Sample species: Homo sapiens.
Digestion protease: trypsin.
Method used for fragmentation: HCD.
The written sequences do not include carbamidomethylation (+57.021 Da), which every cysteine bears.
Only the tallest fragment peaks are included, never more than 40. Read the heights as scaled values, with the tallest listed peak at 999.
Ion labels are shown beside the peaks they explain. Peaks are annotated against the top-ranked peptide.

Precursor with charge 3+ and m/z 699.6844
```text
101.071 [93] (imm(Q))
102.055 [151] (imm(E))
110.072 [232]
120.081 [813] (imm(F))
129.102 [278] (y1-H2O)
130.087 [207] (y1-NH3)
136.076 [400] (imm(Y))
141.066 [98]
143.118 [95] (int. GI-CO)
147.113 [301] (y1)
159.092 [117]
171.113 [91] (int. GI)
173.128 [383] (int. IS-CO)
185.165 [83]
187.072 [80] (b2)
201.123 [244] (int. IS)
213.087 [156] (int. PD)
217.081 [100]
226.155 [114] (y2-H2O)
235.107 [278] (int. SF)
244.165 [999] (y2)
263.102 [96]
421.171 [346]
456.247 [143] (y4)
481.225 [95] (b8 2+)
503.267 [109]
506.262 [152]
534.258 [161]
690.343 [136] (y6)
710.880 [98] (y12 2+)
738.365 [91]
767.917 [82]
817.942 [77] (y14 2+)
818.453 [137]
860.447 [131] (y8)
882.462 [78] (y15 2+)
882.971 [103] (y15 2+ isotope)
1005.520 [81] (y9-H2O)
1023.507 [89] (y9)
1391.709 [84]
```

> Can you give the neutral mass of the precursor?
Neutral mass = 3 × (m/z − 1.00728) = 2096.031 Da.

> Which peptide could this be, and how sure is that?
ADM(ox)ETLQRIYGISFPDPK
Reliability: almost certain

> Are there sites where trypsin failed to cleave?
1, located after R8.

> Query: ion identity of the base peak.
Ion y2 is the peak at m/z 244.165: the last 2 residues (PK), charge 1+.

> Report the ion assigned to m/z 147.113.
The ion y1 gives the peak at m/z 147.113; it corresponds to the last residue (K), charge 1+.

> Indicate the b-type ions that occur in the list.
b2 and b8.